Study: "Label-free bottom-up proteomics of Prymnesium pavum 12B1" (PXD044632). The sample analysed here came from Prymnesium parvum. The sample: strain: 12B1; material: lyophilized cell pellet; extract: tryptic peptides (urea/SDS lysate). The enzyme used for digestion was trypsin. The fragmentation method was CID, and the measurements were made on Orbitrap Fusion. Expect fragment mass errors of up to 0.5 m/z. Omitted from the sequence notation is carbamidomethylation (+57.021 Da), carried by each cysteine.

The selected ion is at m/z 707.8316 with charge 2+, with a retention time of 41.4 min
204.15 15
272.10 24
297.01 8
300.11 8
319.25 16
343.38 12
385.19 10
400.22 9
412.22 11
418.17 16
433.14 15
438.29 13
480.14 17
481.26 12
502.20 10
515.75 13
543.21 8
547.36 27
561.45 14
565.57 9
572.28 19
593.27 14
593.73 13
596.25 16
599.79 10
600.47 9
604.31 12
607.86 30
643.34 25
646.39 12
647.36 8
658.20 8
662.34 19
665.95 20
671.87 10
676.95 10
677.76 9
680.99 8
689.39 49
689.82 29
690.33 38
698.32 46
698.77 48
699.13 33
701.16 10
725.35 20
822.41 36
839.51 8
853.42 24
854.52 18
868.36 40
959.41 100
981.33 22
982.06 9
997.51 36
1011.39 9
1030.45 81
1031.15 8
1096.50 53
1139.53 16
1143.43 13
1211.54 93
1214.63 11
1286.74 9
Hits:
#1 SLALAHCDEVDGK | 99%
PTMs: only the fixed ones; Calculated mass: 1413.6558 Da; Share of listed intensity explained: 55%; Taxon: Prymnesium parvum; Neutral mass: 1413.649 Da; Cleavage: one end was not made by the enzyme; Residues the ladder does not order: S1-L2, G12-K13
Fragment annotation: y2 at 204.15; y3 at 319.25; y4 at 418.17; y5 at 547.36; y6 at 662.34; y7 at 822.41; y8 at 959.41; y9 at 1030.45; y9++ at 515.75; y10 at 1143.43; y10++ at 572.28; y11 at 1214.63; y11++ at 607.86; b3 at 272.10; b4 at 385.19; b6 at 593.27; b8 at 868.36; b9 at 997.51; b10 at 1096.50; b11 at 1211.54; y4-H2O at 400.22; b5-H2O at 438.29; a7 at 725.35; parent-H2O++ at 698.77